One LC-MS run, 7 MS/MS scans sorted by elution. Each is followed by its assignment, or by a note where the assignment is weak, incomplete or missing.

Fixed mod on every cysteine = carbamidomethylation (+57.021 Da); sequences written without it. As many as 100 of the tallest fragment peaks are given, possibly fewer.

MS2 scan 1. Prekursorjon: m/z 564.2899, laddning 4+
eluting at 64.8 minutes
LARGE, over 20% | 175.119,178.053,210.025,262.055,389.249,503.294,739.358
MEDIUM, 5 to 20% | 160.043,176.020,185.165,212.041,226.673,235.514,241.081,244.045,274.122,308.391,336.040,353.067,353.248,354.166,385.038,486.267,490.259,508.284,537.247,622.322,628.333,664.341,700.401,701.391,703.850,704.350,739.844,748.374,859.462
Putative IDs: {"EELLCLKQNHEQEVNTLR with an M+1 precursor": 0.40, "EELICLKQNHEQEVNTLR with an M+1 precursor": 0.40}
These differ only by I and L, which have the same mass.
Assigned peaks for the first candidate: y1 at 175.119, b2-H2O at 241.081, b3-H2O at 354.166, y3 at 389.249, y4-NH3 at 486.267, y4 at 503.294, y12^2 at 748.374, y7 at 859.462

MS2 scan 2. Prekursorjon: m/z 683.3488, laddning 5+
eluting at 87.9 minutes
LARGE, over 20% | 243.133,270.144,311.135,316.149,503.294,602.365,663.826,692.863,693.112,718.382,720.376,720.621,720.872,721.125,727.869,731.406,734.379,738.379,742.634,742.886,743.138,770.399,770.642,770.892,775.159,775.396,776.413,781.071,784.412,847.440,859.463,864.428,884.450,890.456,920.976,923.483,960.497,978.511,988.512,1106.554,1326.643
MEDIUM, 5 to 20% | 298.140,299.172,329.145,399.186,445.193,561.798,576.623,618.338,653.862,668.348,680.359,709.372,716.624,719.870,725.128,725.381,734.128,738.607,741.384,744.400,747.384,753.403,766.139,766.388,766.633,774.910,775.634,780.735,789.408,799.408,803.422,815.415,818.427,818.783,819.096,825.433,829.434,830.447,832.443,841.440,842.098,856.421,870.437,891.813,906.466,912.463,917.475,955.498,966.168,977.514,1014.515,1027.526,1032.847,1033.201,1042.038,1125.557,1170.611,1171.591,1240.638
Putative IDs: {"SDLEAQVESLKEELLCLKSNHEQEVNTLR with an M+1 precursor": 0.99}
Mods: only the fixed ones | Formula: C143H239N41O53S | Backbone bonds with an ion: 22 of 28 | From protein: Keratin, type I cuticular Ha1 (KRT31, Q15323)
Assigned peaks: b3-H2O at 298.140, internal-AQV at 299.172, internal-EAQ-H2O at 311.135, b3 at 316.149, internal-EAQ at 329.145, b4 at 445.193, y4 at 503.294, y14^3 at 576.623, y5 at 602.365, y11^2 at 663.826, y12^2 at 727.869, y6 at 731.406, y13-H2O^2 at 775.396, y19^3 at 780.735, y19^3 13C at 781.071, y13^2 at 784.412, y20^3 at 818.427, y7-H2O at 841.440, y21^3 at 847.440, y7 at 859.463, y14^2 at 864.428, y22^3 at 890.456, y15-NH3^2 at 912.463, y15^2 at 920.976, y23^3 at 923.483, y24^3 at 966.168, y16^2 at 977.514, y8 at 988.512, y26^3 at 1032.847, y17^2 at 1042.038, y18^2 at 1106.554, y9 at 1125.557, y19^2 at 1170.611, y11 at 1326.643

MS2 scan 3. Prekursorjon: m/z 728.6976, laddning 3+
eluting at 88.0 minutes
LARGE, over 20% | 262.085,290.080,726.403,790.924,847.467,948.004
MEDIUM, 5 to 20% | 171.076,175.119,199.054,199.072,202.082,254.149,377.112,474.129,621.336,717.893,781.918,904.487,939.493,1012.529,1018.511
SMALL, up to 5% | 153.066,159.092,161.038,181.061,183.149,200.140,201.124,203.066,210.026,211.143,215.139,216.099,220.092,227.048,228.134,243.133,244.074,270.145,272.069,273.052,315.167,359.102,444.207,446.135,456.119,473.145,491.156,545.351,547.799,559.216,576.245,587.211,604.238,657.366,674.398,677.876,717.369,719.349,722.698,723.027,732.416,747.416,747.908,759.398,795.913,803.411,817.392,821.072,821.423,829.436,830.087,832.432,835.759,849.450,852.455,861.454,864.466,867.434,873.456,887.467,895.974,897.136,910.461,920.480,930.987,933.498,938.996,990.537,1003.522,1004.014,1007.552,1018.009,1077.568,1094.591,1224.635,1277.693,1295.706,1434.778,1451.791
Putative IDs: {"CESNLEPLFSGYIETLRR": 0.99}
Mods: only the fixed ones | Formula: C95H150N26O31S | Backbone bonds with an ion: 12 of 17 | From protein: Keratin, type II cuticular Hb5 (KRT85, P78386)
Assigned peaks: y1 at 175.119, internal-PL-CO at 183.149, internal-NL-CO at 200.140, internal-SN at 202.082, internal-PL at 211.143, internal-TL at 215.139, internal-NL at 228.134, internal-LE at 243.133, a2 at 262.085, b2-H2O at 272.069, b2 at 290.080, internal-SNL at 315.167, b3-H2O at 359.102, b3 at 377.112, internal-ESNL at 444.207, b4-H2O at 473.145, b4-NH3 at 474.129, b4 at 491.156, y4 at 545.351, y9^2 at 547.799, a5 at 576.245, b5-NH3 at 587.211, b5 at 604.238, y10^2 at 621.336, y5-NH3 at 657.366, y5 at 674.398, y11^2 at 677.876, y12-NH3^2 at 717.893, precursor-H2O^3 at 722.698, precursor-NH3^3 at 723.027, y12^2 at 726.403, y13-H2O^2 at 781.918, y13^2 at 790.924, y14^2 at 847.467, y15-NH3^2 at 895.974, y15^2 at 904.487, y16-H2O^2 at 938.996, y16-NH3^2 at 939.493, y16^2 at 948.004, y8-NH3 at 990.537, y17-H2O^2 at 1003.522, y17-NH3^2 at 1004.014, y17^2 at 1012.529, y9-NH3 at 1077.568, y9 at 1094.591, y10-NH3 at 1224.635, y12-NH3 at 1434.778, y12 at 1451.791

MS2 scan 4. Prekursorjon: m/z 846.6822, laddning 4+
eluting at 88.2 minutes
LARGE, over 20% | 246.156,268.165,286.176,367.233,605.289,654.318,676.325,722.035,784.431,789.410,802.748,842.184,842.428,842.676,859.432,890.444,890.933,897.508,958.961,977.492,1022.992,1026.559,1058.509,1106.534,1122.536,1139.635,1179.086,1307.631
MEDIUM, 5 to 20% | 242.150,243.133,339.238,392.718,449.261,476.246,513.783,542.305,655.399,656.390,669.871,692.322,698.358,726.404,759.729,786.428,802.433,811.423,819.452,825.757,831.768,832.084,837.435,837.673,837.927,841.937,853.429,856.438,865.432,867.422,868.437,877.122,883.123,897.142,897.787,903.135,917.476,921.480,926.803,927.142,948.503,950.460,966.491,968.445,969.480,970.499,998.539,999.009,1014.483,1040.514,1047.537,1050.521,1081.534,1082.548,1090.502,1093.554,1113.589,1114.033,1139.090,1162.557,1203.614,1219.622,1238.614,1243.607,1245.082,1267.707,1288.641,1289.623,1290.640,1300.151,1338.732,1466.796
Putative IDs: {"RTVNALEIELQAQHSMRDALESTLAETEAR with an M+1 precursor": 0.99}
Mods: none | Formula: C140H236N44O51S | Backbone bonds with an ion: 18 of 29 | From protein: Keratin, type I cuticular Ha5 (KRT35, Q92764)
Assigned peaks: internal-LQ at 242.150, internal-LE at 243.133, y2 at 246.156, internal-TLA-H2O at 268.165, internal-TLA at 286.176, b7^2 at 392.718, b8^2 at 449.261, y4 at 476.246, b9^2 at 513.783, b5 at 542.305, y5 at 605.289, b12^2 at 669.871, y6 at 676.325, b18^3 at 698.358, b19^3 at 722.035, b20^3 at 759.729, b7 at 784.431, y7 at 789.410, b14^2 at 802.433, b21^3 at 802.748, b15-NH3^2 at 837.435, precursor-H2O^4 at 841.937, precursor-NH3^4 at 842.184, precursor-NH3^4 13C at 842.428, precursor-NH3^4 13C2 at 842.676, b23^3 at 865.432, b8 at 897.508, b24^3 at 903.135, b25^3 at 926.803, b25^3 13C at 927.142, y17^2 at 958.961, y9 at 977.492, y18-NH3^2 at 1014.483, y18^2 at 1022.992, b9 at 1026.559, y19^2 at 1058.509, b19^2 at 1082.548, y10 at 1106.534, y20-NH3^2 at 1114.033, y20^2 at 1122.536, b20^2 at 1139.090, b10 at 1139.635, y21^2 at 1179.086, b21^2 at 1203.614, y11 at 1219.622, b22-NH3^2 at 1238.614, y22^2 at 1243.607, b11 at 1267.707, b23-H2O^2 at 1288.641, y12 at 1290.640, y23^2 at 1300.151, b12 at 1338.732, b13 at 1466.796

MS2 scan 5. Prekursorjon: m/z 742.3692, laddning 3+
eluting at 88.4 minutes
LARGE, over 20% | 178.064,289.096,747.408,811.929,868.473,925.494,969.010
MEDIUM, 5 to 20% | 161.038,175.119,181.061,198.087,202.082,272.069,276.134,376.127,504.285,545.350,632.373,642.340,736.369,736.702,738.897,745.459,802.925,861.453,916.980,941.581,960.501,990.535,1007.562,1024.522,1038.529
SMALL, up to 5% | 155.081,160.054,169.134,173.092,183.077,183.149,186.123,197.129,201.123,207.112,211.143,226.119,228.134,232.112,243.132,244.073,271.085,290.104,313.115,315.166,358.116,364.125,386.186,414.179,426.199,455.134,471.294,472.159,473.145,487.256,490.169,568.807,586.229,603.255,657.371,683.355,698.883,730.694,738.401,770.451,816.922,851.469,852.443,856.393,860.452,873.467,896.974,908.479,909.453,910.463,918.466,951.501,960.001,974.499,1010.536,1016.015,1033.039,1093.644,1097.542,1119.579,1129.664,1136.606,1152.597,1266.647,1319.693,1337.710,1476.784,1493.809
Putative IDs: {"CQSNLEPLFEGYIETLRR": 0.99}
Mods: only the fixed ones | Formula: C97H153N27O31S | Backbone bonds with an ion: 12 of 17
Assigned peaks: y1 at 175.119, internal-PL-CO at 183.149, internal-SN at 202.082, internal-PL at 211.143, internal-NL at 228.134, internal-LE at 243.132, b2-H2O at 271.085, b2-NH3 at 272.069, b2 at 289.096, internal-SNL at 315.166, b3-H2O at 358.116, b3 at 376.127, b4-H2O at 472.159, b4-NH3 at 473.145, internal-EPLF at 487.256, b4 at 490.169, y8^2 at 504.285, y4 at 545.350, y9^2 at 568.807, b5-NH3 at 586.229, b5 at 603.255, y10^2 at 642.340, y5-NH3 at 657.371, y11^2 at 698.883, precursor-H2O^3 at 736.369, precursor-NH3^3 at 736.702, y12-H2O^2 at 738.401, y12-NH3^2 at 738.897, y12^2 at 747.408, y6-NH3 at 770.451, y13-H2O^2 at 802.925, y13^2 at 811.929, y14^2 at 868.473, y15-NH3^2 at 916.980, y15^2 at 925.494, y16-H2O^2 at 960.001, y16-NH3^2 at 960.501, y16^2 at 969.010, y8-NH3 at 990.535, y8 at 1007.562, y17-NH3^2 at 1024.522, y17^2 at 1033.039, y9-NH3 at 1119.579, y9 at 1136.606, y10-NH3 at 1266.647, y12-NH3 at 1476.784, y12 at 1493.809

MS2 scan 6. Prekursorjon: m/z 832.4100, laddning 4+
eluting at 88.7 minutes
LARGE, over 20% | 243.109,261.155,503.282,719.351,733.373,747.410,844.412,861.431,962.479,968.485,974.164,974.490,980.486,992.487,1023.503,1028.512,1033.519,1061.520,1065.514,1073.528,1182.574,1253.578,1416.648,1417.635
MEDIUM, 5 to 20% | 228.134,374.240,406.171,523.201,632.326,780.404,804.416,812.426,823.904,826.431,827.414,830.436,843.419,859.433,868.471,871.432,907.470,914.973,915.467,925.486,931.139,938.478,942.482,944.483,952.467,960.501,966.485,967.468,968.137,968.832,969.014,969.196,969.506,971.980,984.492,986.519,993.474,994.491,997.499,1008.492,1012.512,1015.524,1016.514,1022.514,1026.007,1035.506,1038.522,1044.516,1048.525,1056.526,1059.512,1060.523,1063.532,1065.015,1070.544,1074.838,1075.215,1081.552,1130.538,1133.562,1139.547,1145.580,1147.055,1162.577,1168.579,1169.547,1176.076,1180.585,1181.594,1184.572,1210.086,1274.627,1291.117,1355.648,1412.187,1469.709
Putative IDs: {"NQYEALVETNRREVEQWFATQTEELNK with an M+1 precursor": 0.99}
Mods: none | Formula: C144H221N41O50 | Backbone bonds with an ion: 14 of 26 | From protein: Keratin, type I cuticular Ha3-II (KRT33B, Q14525)
Assigned peaks: internal-LN at 228.134, b2 at 243.109, y2 at 261.155, y3 at 374.240, b3 at 406.171, y4 at 503.282, y5 at 632.326, y6 at 733.373, y7-H2O at 843.419, y7-NH3 at 844.412, y7 at 861.431, y22^3 at 907.470, y23^3 at 931.139, y8 at 962.479, y24^3 at 974.164, y24^3 13C at 974.490, b16^2 at 980.486, y25^3 at 1028.512, y9 at 1033.519, b17-NH3^2 at 1065.015, b17-NH3^2 13C at 1065.514, b17^2 at 1073.528, b18^2 at 1147.055, y10-H2O at 1162.577, y10 at 1180.585, y10 13C at 1181.594, b19^2 at 1182.574, b23^2 at 1412.187

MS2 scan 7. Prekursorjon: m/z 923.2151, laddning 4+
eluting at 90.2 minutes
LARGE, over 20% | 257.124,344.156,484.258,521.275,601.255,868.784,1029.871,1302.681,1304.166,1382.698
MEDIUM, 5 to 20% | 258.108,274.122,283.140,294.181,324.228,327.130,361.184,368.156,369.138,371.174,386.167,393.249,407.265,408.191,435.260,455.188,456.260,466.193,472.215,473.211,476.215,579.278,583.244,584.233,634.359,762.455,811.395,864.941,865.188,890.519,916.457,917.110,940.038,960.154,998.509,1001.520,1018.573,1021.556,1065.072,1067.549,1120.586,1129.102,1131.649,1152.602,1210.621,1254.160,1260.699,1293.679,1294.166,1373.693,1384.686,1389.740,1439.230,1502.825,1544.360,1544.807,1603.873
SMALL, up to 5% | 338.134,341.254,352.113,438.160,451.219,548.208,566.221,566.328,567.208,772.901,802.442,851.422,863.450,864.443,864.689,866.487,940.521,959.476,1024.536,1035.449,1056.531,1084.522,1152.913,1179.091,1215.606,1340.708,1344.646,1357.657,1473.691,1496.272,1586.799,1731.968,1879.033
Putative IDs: {"SQQQEPLLCPSYQSYFKTIEELQQKILCTK with an M+2 precursor": 0.99}
Mods: only the fixed ones | Formula: C163H259N41O52S2 | Backbone bonds with an ion: 24 of 29 | From protein: Keratin, type I cuticular Ha1 (KRT31, Q15323)
Assigned peaks: internal-QQ at 257.124, internal-QE at 258.108, internal-LC at 274.122, internal-PLL at 324.228, b3-NH3 at 327.130, b3 at 344.156, internal-QQE-H2O at 368.156, internal-LCP at 371.174, internal-QQE at 386.167, y3 at 408.191, b4-NH3 at 455.188, internal-SYQS at 466.193, b4 at 472.215, internal-PSYQ at 476.215, internal-PLLC at 484.258, y4 at 521.275, y9^2 at 566.328, b5-H2O at 583.244, b5-NH3 at 584.233, b5 at 601.255, y5 at 634.359, y6 at 762.455, y13^2 at 802.442, b7 at 811.395, y14^2 at 866.487, y21^3 at 868.784, y7 at 890.519, y8 at 1018.573, y16^2 at 1021.556, y25^3 at 1029.871, b26^3 at 1056.531, y17^2 at 1065.072, b9 at 1084.522, y18-NH3^2 at 1120.586, y18^2 at 1129.102, y9 at 1131.649, y19^2 at 1210.621, y20^2 at 1254.160, y10 at 1260.699, y21-H2O^2 at 1293.679, y21-NH3^2 at 1294.166, y21^2 at 1302.681, y22-H2O^2 at 1373.693, y22^2 at 1382.698, y11 at 1389.740, y23^2 at 1439.230, y12 at 1502.825, y13 at 1603.873, y14 at 1731.968, y15 at 1879.033

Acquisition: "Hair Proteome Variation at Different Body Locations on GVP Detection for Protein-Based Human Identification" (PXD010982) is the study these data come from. organism=Homo sapiens. Single hairs solubilised by ultrasonication in DTT/ammonium bicarbonate/sodium dodecanoate, alkylated, detergent removed by ethyl acetate extraction, spin-filter concentrated, trypsin digested; nano-LC C18 107-min gradient, Q Exactive Plus, positive mode, data-dependent top-10 HCD. Experimental condition: material: hair. Proteins were digested with trypsin. Ion dissociation was performed by HCD.